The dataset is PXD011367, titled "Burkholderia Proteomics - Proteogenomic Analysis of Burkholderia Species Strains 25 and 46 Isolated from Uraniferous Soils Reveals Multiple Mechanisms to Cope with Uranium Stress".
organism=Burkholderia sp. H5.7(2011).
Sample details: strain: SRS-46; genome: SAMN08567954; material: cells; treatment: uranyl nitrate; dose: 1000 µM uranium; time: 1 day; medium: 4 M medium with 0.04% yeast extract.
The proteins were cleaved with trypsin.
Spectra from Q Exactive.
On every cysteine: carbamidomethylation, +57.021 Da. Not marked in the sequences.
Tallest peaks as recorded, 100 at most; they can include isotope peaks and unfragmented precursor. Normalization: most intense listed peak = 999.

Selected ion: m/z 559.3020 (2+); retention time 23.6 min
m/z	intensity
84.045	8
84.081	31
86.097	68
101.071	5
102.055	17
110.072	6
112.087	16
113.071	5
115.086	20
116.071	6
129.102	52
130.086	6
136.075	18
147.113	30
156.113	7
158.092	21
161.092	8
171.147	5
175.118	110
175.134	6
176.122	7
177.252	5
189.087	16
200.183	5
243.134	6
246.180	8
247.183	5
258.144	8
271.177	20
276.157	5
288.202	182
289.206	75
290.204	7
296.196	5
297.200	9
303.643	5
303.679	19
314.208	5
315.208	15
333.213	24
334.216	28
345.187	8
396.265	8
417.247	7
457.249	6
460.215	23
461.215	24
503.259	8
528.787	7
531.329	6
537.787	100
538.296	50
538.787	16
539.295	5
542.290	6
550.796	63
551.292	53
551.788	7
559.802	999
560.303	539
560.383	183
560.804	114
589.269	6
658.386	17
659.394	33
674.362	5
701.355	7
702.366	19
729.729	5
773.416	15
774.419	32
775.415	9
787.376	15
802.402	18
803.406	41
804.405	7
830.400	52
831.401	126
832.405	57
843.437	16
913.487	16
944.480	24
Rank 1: TSRDQLEIR (99%)
Molecular formula: C45H80N16O17 | Calculated monoisotopic mass: 1116.5887 Da | Error: +0.6 ppm | Bond coverage: 6 of 8 | Protein: Small ribosomal subunit protein uS10 (rpsJ, A0A081V0Y7)
Peak labels: 84.045 (Imm-E-H2O); 86.097 (Imm-L/I); 101.071 (Imm-Q); 102.055 (Imm-E); 112.087 (Imm-R-NH3); 158.092 (y1-NH3); 161.092 (a2); 175.118 (y1); 176.122 (y1 iso1); 189.087 (b2); 271.177 (y2-NH3); 288.202 (y2); 289.206 (y2 iso1); 345.187 (b3); 417.247 (y3); 460.215 (b4); 658.386 (y5); 701.355 (b6); 773.416 (y6); 802.402 (a7); 830.400 (b7)